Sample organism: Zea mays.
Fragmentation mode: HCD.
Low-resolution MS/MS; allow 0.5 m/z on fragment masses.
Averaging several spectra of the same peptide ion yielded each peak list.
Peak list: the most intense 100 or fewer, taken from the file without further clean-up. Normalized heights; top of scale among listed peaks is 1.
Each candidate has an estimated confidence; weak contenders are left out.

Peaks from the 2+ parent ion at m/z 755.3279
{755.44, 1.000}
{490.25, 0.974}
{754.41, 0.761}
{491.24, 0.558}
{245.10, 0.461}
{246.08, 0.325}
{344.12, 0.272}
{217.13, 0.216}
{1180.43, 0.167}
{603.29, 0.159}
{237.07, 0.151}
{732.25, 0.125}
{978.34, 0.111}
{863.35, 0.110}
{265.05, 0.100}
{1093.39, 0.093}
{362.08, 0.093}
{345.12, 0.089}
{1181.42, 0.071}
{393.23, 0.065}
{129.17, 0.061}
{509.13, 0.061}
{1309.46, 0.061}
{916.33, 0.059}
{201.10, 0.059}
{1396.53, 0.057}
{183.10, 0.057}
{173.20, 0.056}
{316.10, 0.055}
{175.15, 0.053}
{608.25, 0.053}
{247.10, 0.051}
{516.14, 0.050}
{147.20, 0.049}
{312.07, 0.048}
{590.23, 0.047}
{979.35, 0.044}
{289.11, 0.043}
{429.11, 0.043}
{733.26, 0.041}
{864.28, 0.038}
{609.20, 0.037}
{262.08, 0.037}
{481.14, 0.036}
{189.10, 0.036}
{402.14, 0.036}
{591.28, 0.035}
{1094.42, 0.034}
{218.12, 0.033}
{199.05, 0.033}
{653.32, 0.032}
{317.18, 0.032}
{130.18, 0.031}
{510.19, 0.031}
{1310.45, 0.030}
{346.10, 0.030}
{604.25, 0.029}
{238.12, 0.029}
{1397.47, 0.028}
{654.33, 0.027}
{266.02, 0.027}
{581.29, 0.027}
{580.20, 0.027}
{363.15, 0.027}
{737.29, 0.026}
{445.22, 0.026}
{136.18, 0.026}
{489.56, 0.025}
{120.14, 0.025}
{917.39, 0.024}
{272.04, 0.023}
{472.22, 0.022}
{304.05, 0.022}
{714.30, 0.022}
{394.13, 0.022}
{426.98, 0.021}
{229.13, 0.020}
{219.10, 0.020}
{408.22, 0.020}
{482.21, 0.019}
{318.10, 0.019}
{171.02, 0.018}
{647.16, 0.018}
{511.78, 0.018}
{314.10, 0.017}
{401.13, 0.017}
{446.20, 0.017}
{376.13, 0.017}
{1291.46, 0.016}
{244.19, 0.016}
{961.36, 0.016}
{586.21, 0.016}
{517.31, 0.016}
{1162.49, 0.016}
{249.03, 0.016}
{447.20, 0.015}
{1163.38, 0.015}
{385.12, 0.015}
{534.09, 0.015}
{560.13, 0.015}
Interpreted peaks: 175.15 [y1 +R], 289.11 [y2 +N], 402.14 [y3 +L], 516.14 [y4 +N], 603.29 [y5 +S], 732.25 [y6 +E], 863.35 [y7 +M], 978.34 [y8 +D], 1093.39 [y9 +D], 1180.43 [y10 +S], 1309.46 [y11 +E], 1396.53 [y12 +S], 201.10 [b2 +LS], 647.16 [b6], 272.04 [y2-NH3], 714.30 [y6-H2O], 1291.46 [y11-H2O], 183.10 [b2-H2O], 312.07 [b3-H2O], 173.20 [a2], 517.31 [y4 isotope], 604.25 [y5 isotope], 733.26 [y6 isotope], 864.28 [y7 isotope], 979.35 [y8 isotope], 1094.42 [y9 isotope], 1181.42 [y10 isotope], 1310.45 [y11 isotope], 1397.47 [y12 isotope]
Interpretation: LSESDDMESNLNR
Assignment confidence: almost certain
PTMs: none
Molecular formula: C58H96N18O27S
Theoretical neutral mass: 1508.6413 Da
Stretches of unproven order: none